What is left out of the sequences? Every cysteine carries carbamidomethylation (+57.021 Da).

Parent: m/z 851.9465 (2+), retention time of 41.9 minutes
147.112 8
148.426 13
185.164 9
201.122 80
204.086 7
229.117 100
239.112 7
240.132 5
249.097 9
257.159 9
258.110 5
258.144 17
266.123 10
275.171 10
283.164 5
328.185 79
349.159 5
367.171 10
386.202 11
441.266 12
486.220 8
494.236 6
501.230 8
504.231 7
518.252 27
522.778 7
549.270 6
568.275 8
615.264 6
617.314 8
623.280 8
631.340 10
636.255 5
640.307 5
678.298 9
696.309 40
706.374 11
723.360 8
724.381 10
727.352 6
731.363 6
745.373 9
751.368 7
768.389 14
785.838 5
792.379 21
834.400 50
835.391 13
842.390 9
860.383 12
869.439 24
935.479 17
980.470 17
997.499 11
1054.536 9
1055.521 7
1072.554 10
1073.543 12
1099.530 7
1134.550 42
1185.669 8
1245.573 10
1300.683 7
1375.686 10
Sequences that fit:
1. DIVLQHQTHINEQK - 99%
Modified residues: none | Calculated monoisotopic mass: 1701.8798 Da | Precursor mass error: -0.8 ppm | Matched intensity: 63% | Bonds covered: 11 of 13 | From protein: Uncharacterized protein (g.14810, A0A1B6EMM2) | Residues: 25-38 | Precursor neutral mass: 1701.878 Da | Termini: one end was not made by the enzyme | Residues the ladder does not order: D1-I2, N11-E12
Peak identities: 229.117 = b2, 201.122 = a2, 328.185 = b3, 1134.550 = y9, 518.252 = y4, 869.439 = y7, 980.470 = y8-NH3, 258.144 = y2-NH3, 935.479 = b8, 768.389 = y6, 441.266 = b4, 997.499 = y8, 706.374 = b6, 386.202 = y3-H2O, 631.340 = y5, 1375.686 = y11, 1072.554 = b9, 1245.573 = y10-NH3, 266.123 = QH internal, 275.171 = y2, 367.171 = HQT internal, 257.159 = y2-H2O, 1054.536 = b9-H2O, 501.230 = y4-NH3, 147.112 = y1, 504.231 = HQTH internal, 239.112 = TH internal, 1055.521 = b9-NH3, 751.368 = y6-NH3, 349.159 = HQT-H2O internal

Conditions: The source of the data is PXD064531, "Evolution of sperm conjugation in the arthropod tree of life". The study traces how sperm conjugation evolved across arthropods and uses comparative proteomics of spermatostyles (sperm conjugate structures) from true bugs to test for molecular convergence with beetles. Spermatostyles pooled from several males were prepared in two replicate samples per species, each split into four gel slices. Recorded for this sample: organism: Cuerna striata; material: spermatostyles (pooled from several males); extract: SDS-PAGE gel slice, in-gel tryptic digest; fraction: gel slice 4. Digested with trypsin. Mass spectrometer: Orbitrap Fusion Lumos.